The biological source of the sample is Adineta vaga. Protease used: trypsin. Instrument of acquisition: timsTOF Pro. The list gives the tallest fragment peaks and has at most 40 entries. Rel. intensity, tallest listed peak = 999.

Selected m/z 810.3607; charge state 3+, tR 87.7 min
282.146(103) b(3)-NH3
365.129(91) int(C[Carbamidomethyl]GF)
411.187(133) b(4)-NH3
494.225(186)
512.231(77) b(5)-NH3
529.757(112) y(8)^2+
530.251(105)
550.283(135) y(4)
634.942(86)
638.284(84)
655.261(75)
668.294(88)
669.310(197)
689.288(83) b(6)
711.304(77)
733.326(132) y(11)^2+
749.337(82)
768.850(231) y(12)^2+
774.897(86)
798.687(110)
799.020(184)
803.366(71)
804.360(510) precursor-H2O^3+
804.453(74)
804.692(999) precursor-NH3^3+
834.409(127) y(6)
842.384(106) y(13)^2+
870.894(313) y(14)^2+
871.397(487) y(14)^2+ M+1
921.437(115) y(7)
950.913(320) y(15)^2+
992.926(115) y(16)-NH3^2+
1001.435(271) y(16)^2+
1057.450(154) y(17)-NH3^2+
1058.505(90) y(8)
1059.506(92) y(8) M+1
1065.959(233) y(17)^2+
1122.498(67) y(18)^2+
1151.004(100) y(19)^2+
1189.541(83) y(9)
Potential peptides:
1) QGLETC[Carbamidomethyl]GFAEFMHSFHMLMR (99%)
Mods: carbamidomethylation on C6
Elemental formula: C106H157N29O29S4
Mass error: +0.7 ppm
Bond coverage: 14 of 19
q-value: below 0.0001
Neutral mass: 2428.060 Da
Residues the ladder does not order: E10-F11, F15-H16, M17-R20